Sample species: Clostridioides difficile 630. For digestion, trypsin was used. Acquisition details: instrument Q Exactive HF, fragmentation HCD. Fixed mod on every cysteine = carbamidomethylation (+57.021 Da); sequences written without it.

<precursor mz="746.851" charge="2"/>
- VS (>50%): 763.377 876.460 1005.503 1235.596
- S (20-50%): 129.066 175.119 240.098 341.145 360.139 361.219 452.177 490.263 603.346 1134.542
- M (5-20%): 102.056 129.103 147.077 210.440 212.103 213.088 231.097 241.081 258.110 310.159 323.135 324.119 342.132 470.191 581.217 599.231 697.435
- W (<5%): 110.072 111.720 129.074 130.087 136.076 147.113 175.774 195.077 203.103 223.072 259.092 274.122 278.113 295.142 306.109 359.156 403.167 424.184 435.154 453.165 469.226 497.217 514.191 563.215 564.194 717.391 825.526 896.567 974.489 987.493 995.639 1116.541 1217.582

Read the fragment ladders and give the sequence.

Precursor record: m/z 746.851 | charge 2+ | neutral mass 1491.687 Da.

y ladder from the C-terminus, baseline water + proton = 19.018:
y1 175.119: +156.101 = R
y3 361.219: +186.100 = a gap that could be S + V
y4 490.263: +129.044 = E
y5 603.346: +113.083 = L/I
y6 763.377: +160.031 = C(+57.02)
y7 876.460: +113.083 = L/I
y8 1005.503: +129.043 = E
y9 1134.542: +129.039 = E
y10 1235.596: +101.054 = T
Difference between MH+ and the last y ion: 257.10 = a gap that could be A + W, or C(+57.02) + P, or E + Q

b series (read from the N-terminus; start 1.007, a proton):
b2 258.110: +257.103 = a gap that could be A + W, or C(+57.02) + P, or E + Q
b3 359.156: +101.046 = T

Together the steps give {257.103}TEELCLE{186.100}R, with each open stretch written as its mass. Each L may be isoleucine.

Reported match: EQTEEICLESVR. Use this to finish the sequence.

257.103 = EQ (calculated 257.101)
186.100 = SV (calculated 186.100)
Total: 1491.688 Da calculated, 1491.687 Da from the precursor.

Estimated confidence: almost certain
Assigned peaks:
m/z 175.119: y1
m/z 361.219: y3
m/z 490.263: y4
m/z 603.346: y5
m/z 763.377: y6
m/z 876.460: y7
m/z 1005.503: y8
m/z 1134.542: y9
m/z 1235.596: y10
m/z 258.110: b2
m/z 359.156: b3
m/z 987.493: y8-18
m/z 1116.541: y9-18
m/z 1217.582: y10-18
m/z 240.098: b2-18
m/z 241.081: b2-17
m/z 341.145: b3-18
m/z 342.132: b3-17
m/z 470.191: b4-18
m/z 599.231: b5-18
m/z 102.056: a1
m/z 203.103: int. TE-28
m/z 213.088: int. TE-18
m/z 231.097: int. TE
m/z 259.092: int. EE
m/z 274.122: int. IC
m/z 360.139: int. TEE
m/z 403.167: int. EIC
Probably mixed in: MDLHVAKPGVVIGR/2 at m/z 746.43, with b4 497.217, y7 697.435, y8 825.526, y9 896.567, y10 995.639